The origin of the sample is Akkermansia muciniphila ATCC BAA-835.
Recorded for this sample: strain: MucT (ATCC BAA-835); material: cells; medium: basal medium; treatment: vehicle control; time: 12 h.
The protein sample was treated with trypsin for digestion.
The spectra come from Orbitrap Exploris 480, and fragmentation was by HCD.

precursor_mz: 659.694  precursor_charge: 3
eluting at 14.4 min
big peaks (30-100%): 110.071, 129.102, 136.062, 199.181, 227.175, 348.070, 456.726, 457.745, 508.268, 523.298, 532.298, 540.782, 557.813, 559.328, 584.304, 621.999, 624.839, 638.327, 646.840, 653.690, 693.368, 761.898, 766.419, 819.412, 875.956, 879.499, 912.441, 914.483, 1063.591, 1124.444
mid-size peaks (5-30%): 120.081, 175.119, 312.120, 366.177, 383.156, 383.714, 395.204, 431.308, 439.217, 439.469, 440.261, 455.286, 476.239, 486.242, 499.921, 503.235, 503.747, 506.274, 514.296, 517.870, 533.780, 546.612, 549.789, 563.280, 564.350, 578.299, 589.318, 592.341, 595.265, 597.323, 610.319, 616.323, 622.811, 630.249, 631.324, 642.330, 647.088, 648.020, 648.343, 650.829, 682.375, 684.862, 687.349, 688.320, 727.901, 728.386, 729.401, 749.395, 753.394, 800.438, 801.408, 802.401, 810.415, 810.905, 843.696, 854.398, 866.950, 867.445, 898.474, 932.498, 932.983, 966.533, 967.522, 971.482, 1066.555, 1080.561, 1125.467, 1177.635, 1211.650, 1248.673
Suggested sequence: LLLDHHANPSLKDKYGR (confident, 99%)
Monoisotopic mass: 1976.0592 Da
Cleavages seen: 15 of 16
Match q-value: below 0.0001
Species: Akkermansia muciniphila
Precursor neutral mass: 1976.060 Da
Peak labels:
875.956,y15^2+
693.368,y12^2+
584.304,y15^3+
199.181,a2
638.327,y5
110.071,imm H
761.898,y13^2+
532.298,y9^2+
653.690,p-H2O^3+
766.419,y6
227.175,b2
523.298,y4
621.999,y16^3+
819.412,y14^2+
1063.591,y9
914.483,b8
457.745,b8^2+
624.839,y11^2+
540.782,b10-H2O^2+
879.499,y7
932.498,y16^2+
867.445,y15-NH3^2+
546.612,y14^3+
1248.673,y11
1177.635,y10
383.714,y6^2+
175.119,y1
616.323,y11-NH3^2+
589.318,y10^2+
395.204,y3
549.789,b10^2+
866.950,y15-H2O^2+
729.401,b6
366.177,LDH internal
592.341,b5
800.438,b7
597.323,b11-H2O^2+
506.274,b9^2+
966.533,y8
564.350,a5
810.905,y14-NH3^2+
684.862,y12-NH3^2+
1080.561,b10-H2O
1211.650,b11
810.415,y14-H2O^2+
455.286,b4
440.261,y7^2+
749.395,y6-NH3
503.235,LDHH internal